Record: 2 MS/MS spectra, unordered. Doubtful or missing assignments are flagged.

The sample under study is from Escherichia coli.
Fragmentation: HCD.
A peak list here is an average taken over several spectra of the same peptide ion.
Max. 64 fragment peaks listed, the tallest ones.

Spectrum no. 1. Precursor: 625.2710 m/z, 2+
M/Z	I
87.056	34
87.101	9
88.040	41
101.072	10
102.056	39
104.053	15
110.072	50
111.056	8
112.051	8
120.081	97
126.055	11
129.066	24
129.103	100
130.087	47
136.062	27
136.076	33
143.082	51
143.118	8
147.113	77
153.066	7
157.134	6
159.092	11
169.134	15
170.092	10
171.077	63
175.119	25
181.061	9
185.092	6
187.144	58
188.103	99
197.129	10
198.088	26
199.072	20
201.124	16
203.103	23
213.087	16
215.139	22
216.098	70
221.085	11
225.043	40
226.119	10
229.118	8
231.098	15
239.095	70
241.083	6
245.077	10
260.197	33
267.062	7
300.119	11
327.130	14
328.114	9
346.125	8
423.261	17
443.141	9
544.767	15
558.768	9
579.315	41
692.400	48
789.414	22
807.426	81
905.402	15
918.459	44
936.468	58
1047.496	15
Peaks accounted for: {"129.103": "y1-H2O", "188.103": "a2", "807.426": "y7-H3PO4", "147.113": "y1", "216.098": "b2", "936.468": "y8-H3PO4", "692.400": "y6-H3PO4", "130.087": "y1-NH3", "579.315": "y5-H3PO4", "88.040": "immonium D", "102.056": "immonium E", "87.056": "a1", "260.197": "y2", "136.076": "immonium Y", "198.088": "b2-H2O", "203.103": "internal TE-CO", "199.072": "b2-NH3", "423.261": "y3", "213.087": "internal TE-H2O", "201.124": "internal DL-CO", "231.098": "internal TE", "905.402": "y7", "327.130": "b3-H2O", "245.077": "internal ED", "328.114": "b3-NH3", "443.141": "b4-NH3", "346.125": "internal TED", "229.118": "internal DL"}
Assignment: NTEDLS[Phospho]SYLK (tentative); alternatively NTEDLSS[Phospho]YLK (tentative)
Same sequence; the site is what is uncertain.
Protein match: Carbamoyl phosphate synthase small chain (carA, P0A6F1)
Position in protein: 94-103

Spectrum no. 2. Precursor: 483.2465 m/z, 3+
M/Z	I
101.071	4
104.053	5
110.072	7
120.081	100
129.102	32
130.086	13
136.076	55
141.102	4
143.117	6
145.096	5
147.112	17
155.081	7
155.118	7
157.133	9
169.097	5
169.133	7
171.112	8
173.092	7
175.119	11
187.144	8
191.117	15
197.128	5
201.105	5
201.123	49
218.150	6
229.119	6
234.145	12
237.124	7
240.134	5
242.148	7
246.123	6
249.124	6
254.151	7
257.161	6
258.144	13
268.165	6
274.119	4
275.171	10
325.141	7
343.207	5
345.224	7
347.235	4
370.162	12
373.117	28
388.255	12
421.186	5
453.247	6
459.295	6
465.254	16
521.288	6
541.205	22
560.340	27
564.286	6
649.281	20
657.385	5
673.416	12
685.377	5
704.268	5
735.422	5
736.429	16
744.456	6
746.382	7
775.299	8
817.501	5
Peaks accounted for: {"136.076": "immonium Y", "129.102": "y1-H2O", "373.117": "internal PC[Carbamidomethyl]D", "560.340": "y5", "541.205": "b5", "147.112": "y1", "130.086": "y1-NH3", "258.144": "y2-NH3", "673.416": "y6", "388.255": "y3", "275.171": "y2", "775.299": "b7", "744.456": "y7", "459.295": "y4", "257.161": "y2-H2O", "704.268": "b6", "169.097": "b2", "101.071": "immonium Q", "141.102": "a2"}
Assignment: PAPC[Carbamidomethyl]DYAITAIQK (firm)
Modified residues: carbamidomethylation on C4
Formula: C64H102N16O20S
Intensity explained: 38%
Bond coverage: 9 of 12
Protein match: Carbamoyl phosphate synthase small chain (carA, P0A6F1)
Position in protein: 245-257